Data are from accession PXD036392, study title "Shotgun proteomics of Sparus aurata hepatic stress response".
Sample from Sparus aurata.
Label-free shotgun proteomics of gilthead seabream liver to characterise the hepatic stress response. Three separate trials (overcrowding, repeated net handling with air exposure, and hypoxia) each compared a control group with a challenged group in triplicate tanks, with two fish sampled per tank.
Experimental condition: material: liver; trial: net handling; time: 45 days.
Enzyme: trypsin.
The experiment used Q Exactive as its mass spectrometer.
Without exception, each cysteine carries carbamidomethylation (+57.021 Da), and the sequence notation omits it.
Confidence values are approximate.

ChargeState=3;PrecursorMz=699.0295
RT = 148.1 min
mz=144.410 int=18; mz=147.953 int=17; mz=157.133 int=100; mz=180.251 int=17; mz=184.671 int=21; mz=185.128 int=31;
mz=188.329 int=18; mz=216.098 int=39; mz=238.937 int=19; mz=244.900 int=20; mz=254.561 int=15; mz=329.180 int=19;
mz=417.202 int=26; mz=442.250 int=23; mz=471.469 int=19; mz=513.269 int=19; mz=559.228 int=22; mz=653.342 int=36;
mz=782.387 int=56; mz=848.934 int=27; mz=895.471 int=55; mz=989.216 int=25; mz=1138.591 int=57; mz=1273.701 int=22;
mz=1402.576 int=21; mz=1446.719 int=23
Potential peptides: {"ALSQLDDTLDKLESMFLR": "90%"}
Modified residues: none; Formula: C91H151N23O31S; Calculated mass: 2094.0667 Da; Mass error: -0.0 ppm; Explained intensity: 51%; Backbone bonds with an ion: 5 of 17; Protein match: glutathione transferase (gstt2, A0A671U2N9); Protein positions: 260-277
Labelled peaks: 157.13 a2+, 185.13 b2+, 216.10 int SQ, 329.18 int LSQ, 653.34 y5+, 782.39 y6+, 895.47 y7+, 1138.59 y9+